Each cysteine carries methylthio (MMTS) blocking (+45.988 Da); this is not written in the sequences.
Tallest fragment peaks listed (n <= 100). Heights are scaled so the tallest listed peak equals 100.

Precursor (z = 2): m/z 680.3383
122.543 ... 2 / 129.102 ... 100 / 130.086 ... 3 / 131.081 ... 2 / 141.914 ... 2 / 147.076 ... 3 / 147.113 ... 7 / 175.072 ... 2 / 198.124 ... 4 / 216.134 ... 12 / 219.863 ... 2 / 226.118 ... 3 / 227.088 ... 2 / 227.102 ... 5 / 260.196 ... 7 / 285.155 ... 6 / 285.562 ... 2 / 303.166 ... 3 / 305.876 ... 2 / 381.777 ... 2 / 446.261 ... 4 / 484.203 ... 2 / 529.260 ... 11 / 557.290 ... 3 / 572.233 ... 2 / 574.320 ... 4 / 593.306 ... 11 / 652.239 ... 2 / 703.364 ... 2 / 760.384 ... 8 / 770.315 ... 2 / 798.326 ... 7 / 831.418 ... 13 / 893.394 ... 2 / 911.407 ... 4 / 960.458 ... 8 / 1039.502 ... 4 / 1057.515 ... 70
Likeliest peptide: SSKPEAGEQGELK
Estimated confidence: 99%
Mass error: -4.2 ppm
Peak assignments: 147.113 is y1, 260.196 is y2, 446.261 is y4, 574.320 is y5, 703.364 is y6, 760.384 is y7, 831.418 is y8, 960.458 is y9, 1057.515 is y10, 593.306 is y11 2+, 175.072 is b2, 303.166 is b3, 529.260 is b5, 129.102 is y1-H2O, 130.086 is y1-NH3, 557.290 is y5-NH3, 1039.502 is y10-H2O, 285.155 is b3-H2O, 147.076 is a2, 198.124 is internal SK-H2O, 216.134 is internal SK, 227.102 is internal PE, 484.203 is internal PEAGE

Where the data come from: Origin (species): Marchantia polymorpha. The digesting enzyme was trypsin. Fragmentation by HCD; spectra measured on Orbitrap Exploris 480.